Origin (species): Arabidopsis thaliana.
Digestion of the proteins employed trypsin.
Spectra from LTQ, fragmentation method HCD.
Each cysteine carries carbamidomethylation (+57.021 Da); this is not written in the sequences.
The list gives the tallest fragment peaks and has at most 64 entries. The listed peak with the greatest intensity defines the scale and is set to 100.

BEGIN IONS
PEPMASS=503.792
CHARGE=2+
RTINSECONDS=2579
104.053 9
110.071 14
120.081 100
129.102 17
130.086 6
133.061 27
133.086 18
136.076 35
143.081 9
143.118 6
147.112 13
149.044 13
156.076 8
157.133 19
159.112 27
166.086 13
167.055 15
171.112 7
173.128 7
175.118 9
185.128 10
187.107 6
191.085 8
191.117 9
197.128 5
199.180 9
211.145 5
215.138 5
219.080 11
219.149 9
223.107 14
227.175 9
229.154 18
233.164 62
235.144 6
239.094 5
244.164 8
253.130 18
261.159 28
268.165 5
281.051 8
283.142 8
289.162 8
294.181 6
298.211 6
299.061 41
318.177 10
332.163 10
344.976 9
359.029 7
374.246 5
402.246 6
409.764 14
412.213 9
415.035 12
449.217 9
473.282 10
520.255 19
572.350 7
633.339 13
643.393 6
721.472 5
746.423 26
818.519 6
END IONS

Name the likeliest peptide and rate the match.
FILLAMNGK
Confidence: almost certain, 99%

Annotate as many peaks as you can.
104.053 immonium M
120.081 immonium F
129.102 y1-H2O
130.086 y1-NH3
147.112 y1
187.107 y2-NH3
233.164 a2
261.159 b2
298.211 LLA internal
318.177 y3
374.246 b3
449.217 y4
520.255 y5
633.339 y6
746.423 y7

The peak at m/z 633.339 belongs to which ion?
m/z 633.339 is identified as y6, representing the last 6 residues (LAMNGK), charge 1+.

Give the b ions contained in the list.
b2 and b3.

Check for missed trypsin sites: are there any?
No missed cleavages.